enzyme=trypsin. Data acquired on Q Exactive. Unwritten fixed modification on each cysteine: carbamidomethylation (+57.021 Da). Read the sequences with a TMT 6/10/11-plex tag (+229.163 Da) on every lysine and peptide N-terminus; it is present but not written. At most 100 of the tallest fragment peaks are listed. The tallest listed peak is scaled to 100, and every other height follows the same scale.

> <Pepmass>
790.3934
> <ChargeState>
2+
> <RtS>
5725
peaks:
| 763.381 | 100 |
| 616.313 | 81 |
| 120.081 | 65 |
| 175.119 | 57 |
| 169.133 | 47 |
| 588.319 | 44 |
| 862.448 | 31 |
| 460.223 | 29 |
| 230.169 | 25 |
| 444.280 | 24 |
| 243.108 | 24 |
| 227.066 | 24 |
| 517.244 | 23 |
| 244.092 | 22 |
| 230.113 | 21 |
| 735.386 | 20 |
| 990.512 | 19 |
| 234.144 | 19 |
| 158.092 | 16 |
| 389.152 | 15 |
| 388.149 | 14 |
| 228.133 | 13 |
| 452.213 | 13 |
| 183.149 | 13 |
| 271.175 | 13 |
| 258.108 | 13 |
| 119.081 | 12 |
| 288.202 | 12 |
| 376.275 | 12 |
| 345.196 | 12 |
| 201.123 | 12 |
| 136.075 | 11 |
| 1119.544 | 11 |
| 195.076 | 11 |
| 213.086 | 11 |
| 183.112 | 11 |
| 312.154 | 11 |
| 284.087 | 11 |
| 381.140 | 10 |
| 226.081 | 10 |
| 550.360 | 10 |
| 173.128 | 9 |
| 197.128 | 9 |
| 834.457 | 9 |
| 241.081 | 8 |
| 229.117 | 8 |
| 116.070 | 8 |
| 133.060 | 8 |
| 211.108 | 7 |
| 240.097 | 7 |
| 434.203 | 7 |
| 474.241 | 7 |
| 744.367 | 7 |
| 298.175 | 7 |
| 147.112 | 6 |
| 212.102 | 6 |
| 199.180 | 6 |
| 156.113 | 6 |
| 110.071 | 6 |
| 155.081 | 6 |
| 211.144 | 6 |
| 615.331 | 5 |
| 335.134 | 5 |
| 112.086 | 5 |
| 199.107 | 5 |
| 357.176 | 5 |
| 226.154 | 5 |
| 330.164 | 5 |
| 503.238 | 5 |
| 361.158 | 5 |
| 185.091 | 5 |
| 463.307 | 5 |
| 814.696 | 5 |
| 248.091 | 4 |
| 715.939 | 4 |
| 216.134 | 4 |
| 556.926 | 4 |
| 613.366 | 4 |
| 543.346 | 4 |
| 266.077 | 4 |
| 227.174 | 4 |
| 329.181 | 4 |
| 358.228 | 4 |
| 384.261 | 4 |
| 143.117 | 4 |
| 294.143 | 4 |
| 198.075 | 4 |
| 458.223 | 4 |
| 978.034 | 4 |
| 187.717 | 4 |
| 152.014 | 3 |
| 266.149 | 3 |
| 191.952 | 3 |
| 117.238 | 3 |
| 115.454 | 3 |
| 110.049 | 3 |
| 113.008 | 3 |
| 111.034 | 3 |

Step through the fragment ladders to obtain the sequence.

The 2+ precursor at m/z 790.3934 corresponds to a neutral mass of 1578.772 Da.

b fragments, read from the N-terminus, starting with one proton (1.007):
b1 345.196: +344.189 = D with the terminal +229.16
b2 460.223: +115.027 = D
b3 517.244: +57.021 = G
b4 616.313: +99.069 = V
b5 763.381: +147.068 = F
b6 862.448: +99.067 = V
b7 990.512: +128.064 = Q
b8 1119.544: +129.032 = E
From the last b ion up to MH+ less water: 442.22 = an unread stretch

What the steps support is DDGVFVQE{442.22}; they leave the rest open.

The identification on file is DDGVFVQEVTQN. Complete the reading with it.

Gap 442.22 -> VTQN (442.218)
Peptide mass: 1578.773 Da (calculated).

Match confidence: 0.99
Interpreted peaks:
133.060	y1
345.196	b1
460.223	b2
517.244	b3
616.313	b4
763.381	b5
862.448	b6
990.512	b7
1119.544	b8
243.108	y2-H2O
244.092	y2-NH3
588.319	a4
735.386	a5
834.457	a6
312.154	int. EVT-H2O
329.181	int. VTQ
330.164	int. EVT
357.176	int. VQE
458.223	int. QEVT
120.081	immonium F
230.169	tag ion